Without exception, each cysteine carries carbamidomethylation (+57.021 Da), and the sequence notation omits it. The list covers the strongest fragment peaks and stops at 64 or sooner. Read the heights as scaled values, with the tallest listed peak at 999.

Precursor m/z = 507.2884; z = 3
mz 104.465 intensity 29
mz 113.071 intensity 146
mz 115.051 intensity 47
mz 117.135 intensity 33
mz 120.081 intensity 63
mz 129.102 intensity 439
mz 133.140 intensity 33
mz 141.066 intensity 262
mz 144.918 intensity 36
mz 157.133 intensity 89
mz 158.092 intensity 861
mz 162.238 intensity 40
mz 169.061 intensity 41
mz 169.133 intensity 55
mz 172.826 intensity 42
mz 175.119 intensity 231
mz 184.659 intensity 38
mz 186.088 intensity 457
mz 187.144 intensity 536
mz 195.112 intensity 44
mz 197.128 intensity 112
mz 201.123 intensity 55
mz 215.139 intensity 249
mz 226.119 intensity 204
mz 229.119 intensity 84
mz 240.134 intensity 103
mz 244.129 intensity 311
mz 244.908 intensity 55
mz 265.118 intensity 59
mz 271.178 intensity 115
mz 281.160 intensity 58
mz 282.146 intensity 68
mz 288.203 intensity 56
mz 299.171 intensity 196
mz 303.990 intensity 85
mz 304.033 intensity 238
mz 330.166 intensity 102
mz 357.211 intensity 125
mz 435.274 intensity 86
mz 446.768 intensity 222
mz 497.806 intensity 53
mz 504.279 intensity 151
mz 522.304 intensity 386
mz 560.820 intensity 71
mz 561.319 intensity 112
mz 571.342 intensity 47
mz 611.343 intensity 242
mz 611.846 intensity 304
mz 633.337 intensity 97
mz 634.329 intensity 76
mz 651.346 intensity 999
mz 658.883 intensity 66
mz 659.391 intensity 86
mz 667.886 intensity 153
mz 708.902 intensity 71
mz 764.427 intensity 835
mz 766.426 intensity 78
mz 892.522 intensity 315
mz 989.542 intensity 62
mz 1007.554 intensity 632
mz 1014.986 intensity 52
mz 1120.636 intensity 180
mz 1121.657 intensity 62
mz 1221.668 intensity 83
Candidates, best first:
#1 NALTLDKIESFIR | 0.99
Mods: none
Elemental formula: C68H114N18O21
Theoretical neutral mass: 1518.8406 Da
Bond coverage: 11 of 12
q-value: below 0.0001
Neutral mass: 1518.843 Da
Order not fixed by the main ion series: N1-A2
Peak labels: 120.081 (F immonium) | 158.092 (a2) | 169.061 (b2-NH3) | 175.119 (y1) | 186.088 (b2) | 187.144 (int(LT-CO)) | 197.128 (int(LT-H2O)) | 201.123 (int(LD-CO)) | 215.139 (int(LT)) | 229.119 (int(LD)) | 244.129 (int(DK)) | 271.178 (a3) | 281.160 (b3-H2O) | 282.146 (b3-NH3) | 288.203 (y2) | 299.171 (b3) | 330.166 (int(TLD)) | 357.211 (int(LDK)) | 435.274 (y3) | 446.768 (y7++) | 504.279 (y8++) | 522.304 (y4) | 560.820 (y9++) | 611.343 (y10++) | 611.846 (y10++ 13C) | 633.337 (y5-H2O) | 634.329 (y5-NH3) | 651.346 (y5) | 658.883 (y11-H2O++) | 659.391 (y11-H2O++ 13C) | 667.886 (y11++) | 764.427 (y6) | 892.522 (y7) | 989.542 (y8-H2O) | 1007.554 (y8) | 1120.636 (y9) | 1221.668 (y10)

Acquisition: Biological source: Helicobacter cinaedi CCUG 18818 = ATCC BAA-847. Proteins were proteolysed with trypsin. Acquisition instrument: Q Exactive HF.